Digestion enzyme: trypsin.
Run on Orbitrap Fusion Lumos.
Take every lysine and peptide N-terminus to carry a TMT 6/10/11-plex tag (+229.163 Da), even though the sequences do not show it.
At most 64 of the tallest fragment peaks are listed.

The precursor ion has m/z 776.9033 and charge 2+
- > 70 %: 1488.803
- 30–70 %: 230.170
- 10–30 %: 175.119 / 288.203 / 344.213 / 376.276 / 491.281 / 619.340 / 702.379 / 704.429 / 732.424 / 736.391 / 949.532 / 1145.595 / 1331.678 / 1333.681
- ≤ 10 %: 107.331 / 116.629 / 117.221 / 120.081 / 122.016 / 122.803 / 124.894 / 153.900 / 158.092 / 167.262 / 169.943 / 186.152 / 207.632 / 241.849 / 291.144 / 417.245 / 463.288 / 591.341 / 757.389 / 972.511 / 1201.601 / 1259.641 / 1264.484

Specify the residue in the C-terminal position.
R (arginine).

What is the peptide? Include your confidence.
NFQIM(+15.99)QEELR
Assignment confidence: high

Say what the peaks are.
120.081 = imm F, 158.092 = y1-NH3+, 175.119 = y1+, 230.170 = tag ion, 288.203 = y2+, 344.213 = b1+, 417.245 = y3+, 463.288 = a2+, 491.281 = b2+, 591.341 = a3+, 619.340 = b3+, 704.429 = a4+, 732.424 = b4+, 1145.595 = y9-CH4SO+, 1201.601 = b8-CH4SO+